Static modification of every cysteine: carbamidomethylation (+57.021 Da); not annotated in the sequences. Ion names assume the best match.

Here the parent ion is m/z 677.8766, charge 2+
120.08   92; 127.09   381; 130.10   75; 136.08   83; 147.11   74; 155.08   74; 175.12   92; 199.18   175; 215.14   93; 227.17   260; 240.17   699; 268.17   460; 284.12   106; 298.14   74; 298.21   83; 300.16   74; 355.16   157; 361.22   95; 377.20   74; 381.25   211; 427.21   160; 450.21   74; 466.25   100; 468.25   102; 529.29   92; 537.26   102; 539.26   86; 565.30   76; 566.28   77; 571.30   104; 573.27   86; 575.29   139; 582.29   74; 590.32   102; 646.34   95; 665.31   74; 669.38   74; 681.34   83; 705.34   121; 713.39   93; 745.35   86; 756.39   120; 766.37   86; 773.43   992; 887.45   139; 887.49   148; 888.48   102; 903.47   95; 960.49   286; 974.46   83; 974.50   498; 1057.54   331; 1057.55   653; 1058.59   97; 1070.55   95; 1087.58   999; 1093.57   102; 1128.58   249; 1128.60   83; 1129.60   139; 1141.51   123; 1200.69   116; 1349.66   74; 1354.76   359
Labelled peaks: y1 at 147.11, y3 at 377.20, y8 at 903.47, y9 at 960.49, y10 at 1057.55, y11 at 1128.58, b2 at 227.17, b3 at 298.21, a2 at 199.18, precursor at 1354.76
Putative IDs: {"LLAPGEALNVTEK": "90%"}
Error: -8.7 ppm | Explained intensity: 20% | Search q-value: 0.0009 | Order not fixed by the main ion series: E6-V10, T11-E12

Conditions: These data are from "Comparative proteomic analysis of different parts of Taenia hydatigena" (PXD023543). The sample material stems from Taenia hydatigena. Peptides were produced with trypsin as the protease. Which instrument? TripleTOF 5600.